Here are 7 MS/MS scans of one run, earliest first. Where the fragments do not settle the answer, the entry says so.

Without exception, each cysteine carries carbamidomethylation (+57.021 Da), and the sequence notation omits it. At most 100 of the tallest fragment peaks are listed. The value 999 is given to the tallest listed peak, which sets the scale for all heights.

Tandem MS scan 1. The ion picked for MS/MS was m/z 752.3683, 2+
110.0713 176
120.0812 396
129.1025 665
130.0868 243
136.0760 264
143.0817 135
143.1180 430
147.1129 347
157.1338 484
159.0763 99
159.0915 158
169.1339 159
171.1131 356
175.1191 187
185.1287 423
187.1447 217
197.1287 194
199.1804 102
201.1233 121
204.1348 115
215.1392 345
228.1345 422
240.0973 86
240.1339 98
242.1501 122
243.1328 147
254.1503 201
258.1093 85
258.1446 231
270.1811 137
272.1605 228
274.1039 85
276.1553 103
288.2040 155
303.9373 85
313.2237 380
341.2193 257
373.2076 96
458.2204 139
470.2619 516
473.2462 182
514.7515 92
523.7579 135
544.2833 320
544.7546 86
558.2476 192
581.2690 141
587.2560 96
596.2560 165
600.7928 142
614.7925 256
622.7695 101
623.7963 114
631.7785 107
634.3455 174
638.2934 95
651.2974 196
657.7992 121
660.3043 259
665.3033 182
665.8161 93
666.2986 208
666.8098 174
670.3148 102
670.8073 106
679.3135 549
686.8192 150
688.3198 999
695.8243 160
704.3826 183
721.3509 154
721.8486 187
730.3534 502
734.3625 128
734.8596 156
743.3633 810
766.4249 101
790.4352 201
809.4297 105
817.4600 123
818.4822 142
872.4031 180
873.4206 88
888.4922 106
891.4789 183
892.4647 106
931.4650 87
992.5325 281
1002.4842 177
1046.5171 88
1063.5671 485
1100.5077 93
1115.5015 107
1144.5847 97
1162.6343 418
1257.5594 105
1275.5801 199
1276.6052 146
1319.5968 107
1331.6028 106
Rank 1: LASADIETYLLEK and a calcium ion in place of two protons (+37.947 Da), position not fixed by the fragments
How sure: very likely, 90%
Marked peaks: 129.1025 is y1-H2O, 130.0868 is y1-NH3, 136.0760 is imm. Y, 147.1129 is y1, 157.1338 is a2, 185.1287 is b2, 254.1503 is b3-H2O, 258.1446 is y2-H2O, 272.1605 is b3, 274.1039 is int. SAD, 276.1553 is y2, 458.2204 is b5, 514.7515 is y8-H2O^2, 523.7579 is y8^2, 581.2690 is y9^2, 651.2974 is y11-H2O^2, 660.3043 is y11^2, 686.8192 is y12-H2O^2, 695.8243 is y12^2, 743.3633 is parent-H2O^2, 766.4249 is y6, 1046.5171 is y8, 1115.5015 is b10, 1319.5968 is y11

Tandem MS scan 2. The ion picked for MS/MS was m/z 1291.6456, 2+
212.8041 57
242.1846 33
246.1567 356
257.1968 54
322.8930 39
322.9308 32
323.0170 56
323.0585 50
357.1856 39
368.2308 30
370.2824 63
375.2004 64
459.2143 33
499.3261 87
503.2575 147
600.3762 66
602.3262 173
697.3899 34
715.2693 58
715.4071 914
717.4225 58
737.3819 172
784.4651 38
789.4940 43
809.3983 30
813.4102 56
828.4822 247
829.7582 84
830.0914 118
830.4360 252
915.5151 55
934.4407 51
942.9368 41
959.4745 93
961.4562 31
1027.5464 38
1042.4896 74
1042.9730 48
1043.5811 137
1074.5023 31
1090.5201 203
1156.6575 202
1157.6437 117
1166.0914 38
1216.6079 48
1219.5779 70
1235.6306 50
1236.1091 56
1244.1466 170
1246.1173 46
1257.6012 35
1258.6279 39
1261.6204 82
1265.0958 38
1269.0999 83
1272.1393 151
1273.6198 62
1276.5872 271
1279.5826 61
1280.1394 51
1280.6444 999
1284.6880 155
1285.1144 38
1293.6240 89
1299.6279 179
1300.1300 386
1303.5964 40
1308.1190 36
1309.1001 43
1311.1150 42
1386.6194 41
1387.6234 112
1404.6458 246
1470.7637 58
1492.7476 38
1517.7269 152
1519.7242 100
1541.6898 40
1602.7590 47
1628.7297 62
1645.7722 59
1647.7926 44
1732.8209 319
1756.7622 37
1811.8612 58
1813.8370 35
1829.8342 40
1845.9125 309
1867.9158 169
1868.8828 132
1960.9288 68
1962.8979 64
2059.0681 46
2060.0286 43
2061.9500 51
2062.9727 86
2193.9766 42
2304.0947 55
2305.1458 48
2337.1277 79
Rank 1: unassigned

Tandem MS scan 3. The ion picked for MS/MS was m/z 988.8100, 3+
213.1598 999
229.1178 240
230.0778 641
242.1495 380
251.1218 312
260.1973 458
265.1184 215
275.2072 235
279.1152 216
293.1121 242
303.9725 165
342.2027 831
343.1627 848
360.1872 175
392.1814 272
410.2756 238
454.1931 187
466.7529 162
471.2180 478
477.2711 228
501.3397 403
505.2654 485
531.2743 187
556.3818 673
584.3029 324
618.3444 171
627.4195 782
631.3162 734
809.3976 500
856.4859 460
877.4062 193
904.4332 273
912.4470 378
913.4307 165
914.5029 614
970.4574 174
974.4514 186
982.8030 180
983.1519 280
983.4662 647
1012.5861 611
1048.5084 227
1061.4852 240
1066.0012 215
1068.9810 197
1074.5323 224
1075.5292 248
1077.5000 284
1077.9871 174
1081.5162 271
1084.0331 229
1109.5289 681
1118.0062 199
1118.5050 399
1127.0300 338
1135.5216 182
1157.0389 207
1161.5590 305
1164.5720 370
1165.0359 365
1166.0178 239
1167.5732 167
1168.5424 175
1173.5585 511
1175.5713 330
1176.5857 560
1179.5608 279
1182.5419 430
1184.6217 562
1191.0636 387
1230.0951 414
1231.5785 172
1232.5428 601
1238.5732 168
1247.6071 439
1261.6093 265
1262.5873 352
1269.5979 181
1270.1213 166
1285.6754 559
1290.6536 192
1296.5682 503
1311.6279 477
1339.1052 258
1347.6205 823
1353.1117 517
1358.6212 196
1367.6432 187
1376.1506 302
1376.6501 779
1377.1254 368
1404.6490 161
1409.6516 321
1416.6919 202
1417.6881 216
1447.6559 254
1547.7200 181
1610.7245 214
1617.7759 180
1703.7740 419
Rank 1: NDLQLQVQAEADGLADAEERCDQLIK plus a sodium ion in place of a proton (+21.982 Da), site not determined
How sure: very likely, 90%
Marked peaks: 229.1178 is int. DL, 230.0778 is b2, 242.1495 is int. LQ, 260.1973 is y2, 343.1627 is b3, 454.1931 is b4-NH3, 466.7529 is y7^2, 471.2180 is b4, 501.3397 is y4, 531.2743 is y8^2, 584.3029 is b5, 631.3162 is y10^2, 809.3976 is y14^2, 904.4332 is y16-H2O^2, 912.4470 is y24^3, 913.4307 is y16^2, 914.5029 is y7-H2O, 982.8030 is parent-H2O^3, 1068.9810 is y19-NH3^2, 1077.5000 is y19^2, 1118.0062 is y20-H2O^2, 1118.5050 is y20-NH3^2, 1127.0300 is y20^2, 1166.0178 is b21-H2O^2, 1173.5585 is y9-NH3, 1182.5419 is y21-NH3^2, 1191.0636 is y21^2, 1232.5428 is b22^2, 1238.5732 is y22-H2O^2, 1247.6071 is y22^2, 1261.6093 is y10, 1296.5682 is b23^2, 1311.6279 is y23^2, 1347.6205 is b12, 1353.1117 is b24^2, 1358.6212 is y11-H2O, 1376.6501 is y11, 1404.6490 is b13, 1409.6516 is b25^2, 1416.6919 is y25-H2O^2, 1617.7759 is y14, 1703.7740 is b16

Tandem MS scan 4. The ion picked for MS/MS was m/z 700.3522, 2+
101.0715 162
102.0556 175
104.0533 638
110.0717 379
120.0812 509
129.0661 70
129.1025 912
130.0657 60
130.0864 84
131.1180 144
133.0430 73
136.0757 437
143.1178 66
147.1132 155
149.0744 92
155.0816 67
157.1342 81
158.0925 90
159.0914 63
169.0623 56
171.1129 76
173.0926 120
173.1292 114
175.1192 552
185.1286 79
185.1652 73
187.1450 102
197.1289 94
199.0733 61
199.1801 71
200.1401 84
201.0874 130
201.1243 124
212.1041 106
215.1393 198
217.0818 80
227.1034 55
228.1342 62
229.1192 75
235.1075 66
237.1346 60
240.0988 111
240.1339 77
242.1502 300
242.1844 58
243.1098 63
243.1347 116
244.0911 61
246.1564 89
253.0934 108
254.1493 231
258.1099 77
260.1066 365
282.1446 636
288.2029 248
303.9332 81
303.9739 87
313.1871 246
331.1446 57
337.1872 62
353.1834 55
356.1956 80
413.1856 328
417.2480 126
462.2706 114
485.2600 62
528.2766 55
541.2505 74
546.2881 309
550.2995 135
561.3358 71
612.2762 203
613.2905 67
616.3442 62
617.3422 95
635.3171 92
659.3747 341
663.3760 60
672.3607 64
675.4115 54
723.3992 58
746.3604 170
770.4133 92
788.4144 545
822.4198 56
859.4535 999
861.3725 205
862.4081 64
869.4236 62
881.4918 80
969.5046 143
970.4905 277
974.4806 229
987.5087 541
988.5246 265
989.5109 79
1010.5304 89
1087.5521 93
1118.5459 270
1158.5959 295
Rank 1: AN[Ammonia-loss]LMQAEIEELR
How sure: likely, 70%
Marked peaks: 101.0715 is imm. Q, 102.0556 is imm. E, 104.0533 is imm. M, 158.0925 is y1-NH3, 169.0623 is b2, 173.0926 is int. AE-CO, 175.1192 is y1, 201.0874 is int. AE, 215.1393 is int. EI-CO, 243.1347 is int. EI, 254.1493 is a3, 260.1066 is int. MQ, 282.1446 is b3, 288.2029 is y2, 331.1446 is int. MQA, 413.1856 is b4, 417.2480 is y3, 485.2600 is y8-H2O^2, 528.2766 is y4-H2O, 541.2505 is b5, 546.2881 is y4, 612.2762 is b6, 659.3747 is y5, 770.4133 is y6-H2O, 788.4144 is y6, 859.4535 is y7, 969.5046 is y8-H2O, 970.4905 is y8-NH3, 987.5087 is y8, 1118.5459 is y9

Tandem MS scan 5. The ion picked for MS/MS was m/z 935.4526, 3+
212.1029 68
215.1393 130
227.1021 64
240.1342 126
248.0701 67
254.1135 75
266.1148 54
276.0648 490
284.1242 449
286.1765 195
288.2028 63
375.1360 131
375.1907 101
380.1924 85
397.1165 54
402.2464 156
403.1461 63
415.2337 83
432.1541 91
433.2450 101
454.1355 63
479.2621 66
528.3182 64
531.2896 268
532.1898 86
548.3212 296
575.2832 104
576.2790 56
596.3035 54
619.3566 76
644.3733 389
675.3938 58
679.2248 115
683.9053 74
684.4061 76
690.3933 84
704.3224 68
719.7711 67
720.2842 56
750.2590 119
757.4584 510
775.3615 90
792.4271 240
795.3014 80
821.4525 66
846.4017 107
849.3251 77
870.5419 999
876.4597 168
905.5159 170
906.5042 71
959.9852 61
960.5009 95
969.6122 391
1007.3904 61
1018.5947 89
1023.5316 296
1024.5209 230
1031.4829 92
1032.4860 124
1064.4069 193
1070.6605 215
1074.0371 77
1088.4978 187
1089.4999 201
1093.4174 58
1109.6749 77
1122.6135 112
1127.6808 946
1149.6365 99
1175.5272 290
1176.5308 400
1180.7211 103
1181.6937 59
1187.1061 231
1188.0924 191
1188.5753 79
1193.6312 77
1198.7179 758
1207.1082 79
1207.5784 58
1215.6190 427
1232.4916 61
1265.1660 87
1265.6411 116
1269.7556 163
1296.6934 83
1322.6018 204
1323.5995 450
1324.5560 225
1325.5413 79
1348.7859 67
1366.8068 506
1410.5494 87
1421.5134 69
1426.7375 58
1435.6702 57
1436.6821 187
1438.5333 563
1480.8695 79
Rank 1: DCVGPEVENACANPAAGTVILLENLR plus a sodium ion in place of a proton (+21.982 Da), site not determined
How sure: very likely, 90%
Marked peaks: 212.1029 is int. NP, 227.1021 is int. PE, 240.1342 is int. PAA, 248.0701 is a2, 266.1148 is int. GPE-H2O, 276.0648 is b2, 284.1242 is int. GPE, 288.2028 is y2, 375.1360 is b3, 402.2464 is y3, 432.1541 is b4, 531.2896 is y4, 644.3733 is y5, 675.3938 is y13-NH3^2, 683.9053 is y13^2, 684.4061 is y13^2 isotope, 757.4584 is y6, 870.5419 is y7, 969.6122 is y8, 1024.5209 is y19^2, 1070.6605 is y9, 1074.0371 is y20^2, 1093.4174 is b10, 1109.6749 is y10-H2O, 1127.6808 is y10, 1180.7211 is y11-H2O, 1181.6937 is y11-NH3, 1187.1061 is y22^2, 1198.7179 is y11, 1207.1082 is y23-NH3^2, 1215.6190 is y23^2, 1269.7556 is y12, 1348.7859 is y13-H2O, 1366.8068 is y13, 1410.5494 is a13, 1421.5134 is b13-NH3, 1438.5333 is b13, 1480.8695 is y14

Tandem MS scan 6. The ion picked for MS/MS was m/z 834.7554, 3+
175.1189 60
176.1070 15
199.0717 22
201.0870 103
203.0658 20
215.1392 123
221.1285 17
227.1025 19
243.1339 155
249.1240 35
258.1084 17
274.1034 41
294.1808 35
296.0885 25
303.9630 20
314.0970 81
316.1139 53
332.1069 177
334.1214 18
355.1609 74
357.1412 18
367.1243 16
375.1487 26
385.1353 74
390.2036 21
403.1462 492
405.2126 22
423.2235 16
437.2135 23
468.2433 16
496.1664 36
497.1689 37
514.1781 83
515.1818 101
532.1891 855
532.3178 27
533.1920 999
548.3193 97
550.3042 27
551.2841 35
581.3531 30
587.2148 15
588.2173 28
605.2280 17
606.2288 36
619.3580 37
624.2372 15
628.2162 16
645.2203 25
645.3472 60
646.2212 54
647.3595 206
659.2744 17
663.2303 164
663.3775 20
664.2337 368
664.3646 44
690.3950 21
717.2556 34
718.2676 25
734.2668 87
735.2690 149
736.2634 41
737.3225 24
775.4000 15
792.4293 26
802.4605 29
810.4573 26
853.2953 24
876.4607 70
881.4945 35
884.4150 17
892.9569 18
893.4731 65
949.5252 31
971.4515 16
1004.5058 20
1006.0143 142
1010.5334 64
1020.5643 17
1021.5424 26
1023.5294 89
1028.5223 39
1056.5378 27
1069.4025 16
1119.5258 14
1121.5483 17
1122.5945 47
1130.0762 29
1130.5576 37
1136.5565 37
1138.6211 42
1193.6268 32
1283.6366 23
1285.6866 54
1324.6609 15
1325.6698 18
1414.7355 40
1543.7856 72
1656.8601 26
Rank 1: IEFTPEQIEEFKEAFLLFDR as its M+1 isotope
How sure: very likely, 90%
Marked peaks: 175.1189 is y1, 215.1392 is a2, 243.1339 is b2, 390.2036 is b3, 437.2135 is y3, 550.3042 is y4, 663.3775 is y5, 792.4293 is y6-H2O, 810.4573 is y6, 881.4945 is y7, 892.9569 is y14^2, 1006.0143 is y16^2, 1010.5334 is y8, 1056.5378 is y17^2, 1121.5483 is y18-NH3^2, 1130.0762 is y18^2, 1138.6211 is y9, 1285.6866 is y10, 1414.7355 is y11, 1543.7856 is y12, 1656.8601 is y13

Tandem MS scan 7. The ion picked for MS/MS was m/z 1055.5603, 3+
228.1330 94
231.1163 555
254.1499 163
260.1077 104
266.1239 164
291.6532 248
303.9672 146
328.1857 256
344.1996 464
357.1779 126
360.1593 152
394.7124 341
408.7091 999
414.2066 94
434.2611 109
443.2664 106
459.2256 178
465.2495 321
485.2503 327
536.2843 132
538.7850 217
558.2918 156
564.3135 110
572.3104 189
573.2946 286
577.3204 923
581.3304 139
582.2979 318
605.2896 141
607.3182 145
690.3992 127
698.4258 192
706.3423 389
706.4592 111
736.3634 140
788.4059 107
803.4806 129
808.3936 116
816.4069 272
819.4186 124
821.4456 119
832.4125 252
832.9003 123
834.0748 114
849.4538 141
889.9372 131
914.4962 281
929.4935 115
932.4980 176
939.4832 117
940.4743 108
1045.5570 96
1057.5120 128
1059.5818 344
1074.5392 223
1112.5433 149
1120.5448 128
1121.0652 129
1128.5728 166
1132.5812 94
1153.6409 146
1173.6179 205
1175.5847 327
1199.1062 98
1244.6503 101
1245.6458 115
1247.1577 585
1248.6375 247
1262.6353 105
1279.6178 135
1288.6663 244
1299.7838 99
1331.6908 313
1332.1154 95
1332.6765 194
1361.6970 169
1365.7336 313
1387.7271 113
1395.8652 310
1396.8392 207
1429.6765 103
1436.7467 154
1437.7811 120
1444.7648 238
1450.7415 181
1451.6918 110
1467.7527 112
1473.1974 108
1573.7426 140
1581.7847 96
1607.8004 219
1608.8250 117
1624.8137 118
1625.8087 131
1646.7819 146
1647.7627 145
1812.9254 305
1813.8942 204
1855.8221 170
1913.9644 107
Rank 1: MVLVDLPGVIN[Deamidated]TVTSGMAPDTKETIFSISK
How sure: likely, 65%
Not ruled out: MVLVDLPGVINTVTSGMAPDTKETIFSISK as its M+1 isotope [long shot, 15%]
Marked peaks, taking the likeliest candidate: 231.1163 is b2, 254.1499 is int. PGV, 328.1857 is int. LVD, 344.1996 is b3, 434.2611 is y4, 443.2664 is b4, 558.2918 is b5, 564.3135 is y5-NH3, 577.3204 is y10^2, 581.3304 is y5, 1112.5433 is y21-NH3^2, 1121.0652 is b22^2, 1153.6409 is y10, 1199.1062 is y23^2, 1361.6970 is y26^2, 1365.7336 is y12, 1436.7467 is y13, 1467.7527 is y28^2, 1607.8004 is y15-NH3, 1624.8137 is y15, 1625.8087 is y15 isotope, 1812.9254 is y17

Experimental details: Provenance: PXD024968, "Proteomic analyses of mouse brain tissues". The sample originates from Mus musculus. Protein digestion was performed with trypsin. Instrument used: Q Exactive HF. Fragmentation used: HCD.